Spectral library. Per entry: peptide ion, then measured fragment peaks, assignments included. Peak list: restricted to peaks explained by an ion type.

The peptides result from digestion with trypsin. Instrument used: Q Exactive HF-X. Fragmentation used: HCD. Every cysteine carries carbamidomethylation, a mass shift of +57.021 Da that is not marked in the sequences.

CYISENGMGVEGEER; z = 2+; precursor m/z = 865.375
133.045 [0.06] a1+
136.078 [0.04] imm. Y
175.121 [0.10] y1+
201.126 [0.04] internal-IS
217.085 [0.02] internal-SE
249.163 [0.03] internal-YI-CO
277.159 [0.02] internal-YI
296.111 [0.94] a2+
304.166 [0.11] y2+
306.094 [0.02] b2-H2O+
324.106 [1.00] b2+
331.130 [0.01] internal-SEN
409.196 [0.11] a3+
419.183 [0.02] b3-H2O+
433.210 [0.02] y3+
437.191 [0.36] b3+
444.214 [0.01] internal-ISEN
490.233 [0.22] y4+
506.212 [0.05] b4-H2O+
524.226 [0.05] b4+
601.266 [0.02] y5-H2O+
619.278 [0.20] y5+
635.259 [0.03] b5-H2O+
653.270 [0.02] b5+
694.816 [0.01] y13-H2O++
718.345 [0.06] y6+
767.313 [0.01] b6+
775.369 [0.34] y7+
806.333 [0.01] b7-H2O+
807.312 [0.04] b7-NH3+
824.334 [0.02] b7+
856.366 [0.04] p-H2O++
906.412 [0.09] y8+
963.433 [0.27] y9+
1060.444 [0.03] y10-NH3+
1077.477 [0.32] y10+
1188.515 [0.03] y11-H2O+
1189.505 [0.04] y11-NH3+
1206.522 [0.18] y11+
1275.544 [0.04] y12-H2O+
1276.532 [0.08] y12-NH3+
1293.555 [0.74] y12+
1388.628 [0.01] y13-H2O+
1389.615 [0.03] y13-NH3+
1406.640 [0.27] y13+
Reliability: 99%

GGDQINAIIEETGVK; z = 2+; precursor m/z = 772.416
129.104 [0.52] y1-H2O+
130.088 [0.17] y1-NH3+
147.115 [0.40] y1+
230.081 [0.34] b3+
303.206 [0.11] y3+
358.140 [0.53] b4+
404.256 [0.21] y4+
443.232 [0.25] a5+
454.201 [0.13] b5-NH3+
471.227 [0.18] b5+
533.301 [0.16] y5+
568.245 [0.11] b6-NH3+
639.281 [0.13] b7-NH3+
662.345 [0.27] y6+
775.430 [0.63] y7+
888.515 [0.50] y8+
959.554 [0.35] y9+
1073.598 [1.00] y10+
1186.685 [0.30] y11+
Reliability: 99%